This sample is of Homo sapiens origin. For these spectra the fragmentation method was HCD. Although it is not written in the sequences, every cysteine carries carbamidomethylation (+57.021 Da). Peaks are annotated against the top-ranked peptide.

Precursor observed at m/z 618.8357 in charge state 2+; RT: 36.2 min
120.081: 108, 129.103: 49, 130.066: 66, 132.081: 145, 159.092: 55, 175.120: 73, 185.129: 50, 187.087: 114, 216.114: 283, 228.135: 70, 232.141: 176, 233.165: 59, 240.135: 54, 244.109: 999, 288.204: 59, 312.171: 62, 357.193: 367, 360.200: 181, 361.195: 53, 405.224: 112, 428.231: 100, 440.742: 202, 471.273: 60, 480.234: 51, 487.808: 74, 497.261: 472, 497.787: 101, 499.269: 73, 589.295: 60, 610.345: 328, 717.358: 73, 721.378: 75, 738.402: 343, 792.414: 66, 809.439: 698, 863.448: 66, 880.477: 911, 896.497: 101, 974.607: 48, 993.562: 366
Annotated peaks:
mz,ion
175.120,y1 +R
232.141,y2 +G
360.200,y3 +Q
497.261,y4 +H
610.345,y5 +L
738.402,y6 +Q
809.439,y7 +A
405.224,y7 2+
880.477,y8 +A
440.742,y8 2+
993.562,y9 +L
244.109,b2 +GW
357.193,b3 +L
428.231,b4 +A
499.269,b5 +A
480.234,y4-NH3
721.378,y6-NH3
361.195,y6-NH3 2+
792.414,y7-NH3
863.448,y8-NH3
216.114,a2
471.273,a5
185.129,internal-LA
159.092,immonium W
Plausible peptides:
#1 GWLAAQLHQGR - almost certain
Mods: none; Elemental formula: C55H85N19O14; Precursor mass error: +3.6 ppm; Share of listed intensity explained: 83%; Bonds covered: 9 of 10; Protein's organism: Homo sapiens